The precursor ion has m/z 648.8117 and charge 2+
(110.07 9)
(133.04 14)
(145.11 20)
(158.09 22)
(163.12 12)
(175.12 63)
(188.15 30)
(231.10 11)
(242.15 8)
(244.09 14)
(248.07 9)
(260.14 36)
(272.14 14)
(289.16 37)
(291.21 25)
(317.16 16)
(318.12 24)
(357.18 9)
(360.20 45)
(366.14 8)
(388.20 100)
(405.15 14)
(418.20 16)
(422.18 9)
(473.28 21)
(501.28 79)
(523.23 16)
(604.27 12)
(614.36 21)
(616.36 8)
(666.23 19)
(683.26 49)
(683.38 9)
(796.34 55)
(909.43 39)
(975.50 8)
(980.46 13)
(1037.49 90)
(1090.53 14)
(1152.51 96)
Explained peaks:
  388.20 b3
  1037.49 y9
  501.28 b4
  175.12 y1
  796.34 y6
  683.26 y5
  360.20 a3
  909.43 y7
  289.16 a2
  260.14 b1
  318.12 y2-NH3
  158.09 y1-NH3
  473.28 a4
  614.36 b5
  145.11 cleaved tag
  666.23 y5-NH3
  523.23 y4
  317.16 b2
  405.15 y3-NH3
  133.04 immonium C(cam)
  980.46 y8
  422.18 y3
  248.07 internal SC(+57.02)
  242.15 internal GAL
Possible sequences:
#1 (+144.10)-DGALIC(+57.02)TSC(+57.02)R (confidence 99%)
PTMs: an iTRAQ 4-plex tag on the N-terminus, carbamidomethylation on C6 and carbamidomethylation on C9; Elemental formula: C48[13C]3H89N16[15N]O18S2; Theoretical neutral mass: 1295.6084 Da; Precursor mass error: +0.4 ppm; Matched intensity: 73%; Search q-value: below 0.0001; Protein's organism: Mus musculus; Measured neutral mass: 1295.609 Da; Order not fixed by the main ion series: S8-C9

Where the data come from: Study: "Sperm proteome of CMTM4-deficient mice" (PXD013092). The analysed material came from Mus musculus. Conditions of this sample: material: sperm; itraq mix: Cmtm4 knockout and wild type. Digestion: trypsin. Source instrument: Q Exactive.